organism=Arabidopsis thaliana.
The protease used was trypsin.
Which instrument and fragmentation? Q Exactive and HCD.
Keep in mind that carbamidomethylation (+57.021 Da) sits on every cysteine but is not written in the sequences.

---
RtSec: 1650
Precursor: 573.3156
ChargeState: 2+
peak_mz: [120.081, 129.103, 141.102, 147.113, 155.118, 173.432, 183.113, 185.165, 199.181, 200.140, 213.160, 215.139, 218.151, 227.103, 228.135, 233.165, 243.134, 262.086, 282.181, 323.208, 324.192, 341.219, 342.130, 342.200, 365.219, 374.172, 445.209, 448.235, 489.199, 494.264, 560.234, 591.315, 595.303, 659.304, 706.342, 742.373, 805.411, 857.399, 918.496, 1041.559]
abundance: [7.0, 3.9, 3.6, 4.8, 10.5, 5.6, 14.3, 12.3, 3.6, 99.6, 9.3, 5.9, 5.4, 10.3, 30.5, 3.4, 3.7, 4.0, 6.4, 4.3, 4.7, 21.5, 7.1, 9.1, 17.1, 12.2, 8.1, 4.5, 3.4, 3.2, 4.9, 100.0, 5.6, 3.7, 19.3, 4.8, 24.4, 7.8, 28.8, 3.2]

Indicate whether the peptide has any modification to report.
No, there is none to report.

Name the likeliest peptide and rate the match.
NLLVDPEFAK
Probability correct: 99%

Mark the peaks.
147.113 y1 +K
218.151 y2 +A
365.219 y3 +F
494.264 y4 +E
591.315 y5 +P
706.342 y6 +D
805.411 y7 +V
918.496 y8 +L
228.135 b2 +NL
341.219 b3 +L
129.103 y1-H2O
323.208 b3-H2O
324.192 b3-NH3
200.140 a2
185.165 int. LV-CO
213.160 int. LV
227.103 int. PE
342.130 int. DPE
374.172 int. PEF
445.209 int. PEFA
489.199 int. DPEF
120.081 immonium F

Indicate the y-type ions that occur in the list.
y1, y2, y3, y4, y5, y6, y7 and y8.

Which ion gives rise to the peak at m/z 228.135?
The signal at m/z 228.135 corresponds to b2, namely the first 2 residues (NL), charge 1+.

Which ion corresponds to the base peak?
Assignment for m/z 591.315: y5, i.e. the last 5 residues (PEFAK), charge 1+.